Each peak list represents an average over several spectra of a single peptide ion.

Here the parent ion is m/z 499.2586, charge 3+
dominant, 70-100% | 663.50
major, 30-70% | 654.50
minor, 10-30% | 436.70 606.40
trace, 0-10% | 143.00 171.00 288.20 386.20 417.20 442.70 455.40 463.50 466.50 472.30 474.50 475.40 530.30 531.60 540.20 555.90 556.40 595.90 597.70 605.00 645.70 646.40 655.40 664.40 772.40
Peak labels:
663.50 → y11++
654.50 → y11-H2O++
436.70 → y11-H2O+++
606.40 → y10++
442.70 → y11+++
555.90 → y9++
171.00 → b2
530.30 → y4
288.20 → y2
417.20 → y3
772.40 → y6
595.90 → b11-H2O++
386.20 → b4
Best hit: GLNTNSHNQLEIR (0.99)
PTMs: none
Molecular formula: C61H102N22O22
Calculated monoisotopic mass: 1494.7539 Da
Intensity explained: 87%
Cleavages seen: 7 of 12
Taxon: Escherichia coli
Residues whose order the peaks leave open: G1-L2, N5-H7, N8-Q9, I12-R13

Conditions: The specimen is from Escherichia coli. Fragment ions were generated by CID. Expect fragment mass errors of up to 0.5 m/z.